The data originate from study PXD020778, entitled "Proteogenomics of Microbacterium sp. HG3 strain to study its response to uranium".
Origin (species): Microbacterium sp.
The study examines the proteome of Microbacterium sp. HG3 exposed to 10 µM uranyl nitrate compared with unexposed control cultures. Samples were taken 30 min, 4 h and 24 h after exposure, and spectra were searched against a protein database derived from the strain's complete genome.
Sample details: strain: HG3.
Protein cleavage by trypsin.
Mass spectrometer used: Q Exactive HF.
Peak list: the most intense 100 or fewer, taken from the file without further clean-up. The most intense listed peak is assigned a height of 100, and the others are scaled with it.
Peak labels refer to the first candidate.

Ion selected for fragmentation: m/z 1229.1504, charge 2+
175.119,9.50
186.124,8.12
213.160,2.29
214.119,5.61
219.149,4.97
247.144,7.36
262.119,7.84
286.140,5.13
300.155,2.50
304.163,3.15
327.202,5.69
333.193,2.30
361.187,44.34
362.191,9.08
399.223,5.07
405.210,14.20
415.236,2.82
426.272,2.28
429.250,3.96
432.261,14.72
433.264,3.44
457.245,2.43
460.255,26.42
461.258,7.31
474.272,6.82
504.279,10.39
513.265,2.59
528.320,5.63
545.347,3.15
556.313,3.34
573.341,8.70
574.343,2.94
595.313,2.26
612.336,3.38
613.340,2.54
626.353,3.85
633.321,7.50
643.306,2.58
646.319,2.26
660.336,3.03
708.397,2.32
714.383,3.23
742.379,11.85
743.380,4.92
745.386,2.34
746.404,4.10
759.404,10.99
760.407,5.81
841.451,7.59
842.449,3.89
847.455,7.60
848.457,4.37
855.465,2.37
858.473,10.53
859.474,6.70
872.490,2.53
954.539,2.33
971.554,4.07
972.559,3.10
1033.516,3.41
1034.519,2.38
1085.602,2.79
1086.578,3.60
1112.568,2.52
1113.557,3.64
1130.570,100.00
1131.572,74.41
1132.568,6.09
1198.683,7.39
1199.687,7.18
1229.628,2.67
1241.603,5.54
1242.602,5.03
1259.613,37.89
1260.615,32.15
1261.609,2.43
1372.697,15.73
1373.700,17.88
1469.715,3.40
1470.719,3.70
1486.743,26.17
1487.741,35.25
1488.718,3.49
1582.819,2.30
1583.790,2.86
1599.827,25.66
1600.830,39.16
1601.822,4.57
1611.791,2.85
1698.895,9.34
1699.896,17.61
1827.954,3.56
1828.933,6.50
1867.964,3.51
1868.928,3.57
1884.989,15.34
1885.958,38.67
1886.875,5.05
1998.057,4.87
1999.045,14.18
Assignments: 175.119 y1+ +R, 304.163 y2+ +E, 405.210 y3+ +T, 504.279 y4+ +V, 633.321 y5+ +E, 746.404 y6+ +I, 847.455 y7+ +T, 1033.516 y9+ +GE, 1130.570 y10+ +P, 1259.613 y11+ +E, 1372.697 y12+ +L, 1486.743 y13+ +N, 1599.827 y14+ +L, 1698.895 y15+ +V, 1998.057 y18+ +IGE, 247.144 b2+ +VF, 361.187 b3+ +N, 460.255 b4+ +V, 573.341 b5+ +I, 759.404 b7+ +GE, 858.473 b8+ +V, 971.554 b9+ +L, 1085.602 b10+ +N, 1198.683 b11+ +L, 1112.568 y10-H2O+, 1241.603 y11-H2O+, 1469.715 y13-NH3+, 556.313 b5-NH3+, 742.379 b7-NH3+, 841.451 b8-NH3+, 954.539 b9-NH3+, 219.149 a2+, 333.193 a3+, 432.261 a4+, 545.347 a5+, 186.124 int. NV-CO, 213.160 int. VI, 214.119 int. NV, 262.119 int. FN, 286.140 int. GEV, 300.155 int. IGE, 327.202 int. NVI, 399.223 int. VIGE, 474.272 int. FNVI, 362.191 b3+ iso1, 433.264 a4+ iso1, 461.258 b4+ iso1, 574.343 b5+ iso1, 743.380 b7-NH3+ iso1, 760.407 b7+ iso1, 842.449 b8-NH3+ iso1, 848.457 y7+ iso1, 859.474 b8+ iso1, 972.559 b9+ iso1, 1034.519 y9+ iso1, 1131.572 y10+ iso1, 1132.568 y10+ iso2, 1199.687 b11+ iso1, 1242.602 y11-H2O+ iso1, 1260.615 y11+ iso1, 1261.609 y11+ iso2, 1373.700 y12+ iso1, 1470.719 y13-NH3+ iso1, 1487.741 y13+ iso1, 1600.830 y14+ iso1, 1601.822 y14+ iso2, 1699.896 y15+ iso1
Top candidate: VFNVIGEVLNLEPGETIEVTER
Assignment confidence: almost certain
Mods: none; Calculated mass: 2456.2799 Da; Explained intensity: 83%; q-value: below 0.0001; Observed mass: 2456.286 Da; Stretches of unproven order: V1-F2, G6-E7, G14-E15